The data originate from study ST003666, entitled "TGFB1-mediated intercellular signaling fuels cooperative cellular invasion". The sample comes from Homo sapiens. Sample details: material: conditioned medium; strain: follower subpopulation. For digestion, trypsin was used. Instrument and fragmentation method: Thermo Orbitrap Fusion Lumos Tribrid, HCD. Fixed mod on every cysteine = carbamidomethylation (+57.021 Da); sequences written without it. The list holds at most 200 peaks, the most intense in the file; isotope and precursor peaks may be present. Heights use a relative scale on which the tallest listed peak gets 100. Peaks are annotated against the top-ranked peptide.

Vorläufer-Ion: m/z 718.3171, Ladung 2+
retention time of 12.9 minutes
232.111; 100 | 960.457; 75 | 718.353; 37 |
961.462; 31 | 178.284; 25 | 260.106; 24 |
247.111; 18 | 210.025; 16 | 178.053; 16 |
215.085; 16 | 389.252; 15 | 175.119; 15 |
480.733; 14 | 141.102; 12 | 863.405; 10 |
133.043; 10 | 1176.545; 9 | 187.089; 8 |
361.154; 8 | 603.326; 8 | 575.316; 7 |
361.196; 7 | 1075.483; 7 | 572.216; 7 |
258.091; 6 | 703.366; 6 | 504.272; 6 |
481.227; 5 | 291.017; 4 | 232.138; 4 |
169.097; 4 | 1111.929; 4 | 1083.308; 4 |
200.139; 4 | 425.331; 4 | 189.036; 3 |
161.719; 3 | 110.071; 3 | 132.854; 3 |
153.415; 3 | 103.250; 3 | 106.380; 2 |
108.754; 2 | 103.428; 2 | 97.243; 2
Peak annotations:
133.043,a1
175.119,y1
232.111,a2
258.091,internal PC
260.106,b2
361.154,b3
389.252,y3
480.733,y8²⁺
504.272,y4
572.216,internal PCQAD
575.316,y5
703.366,y6
863.405,y7
960.457,y8
961.462,y8+i
1075.483,y9
Peptide candidates: {"CVTDPCQADTIR": "very high, 99%"}
Mods: only the fixed ones
Chemical formula: C56H94N18O22S2
Share of listed intensity explained: 59%
Bond coverage: 9 of 11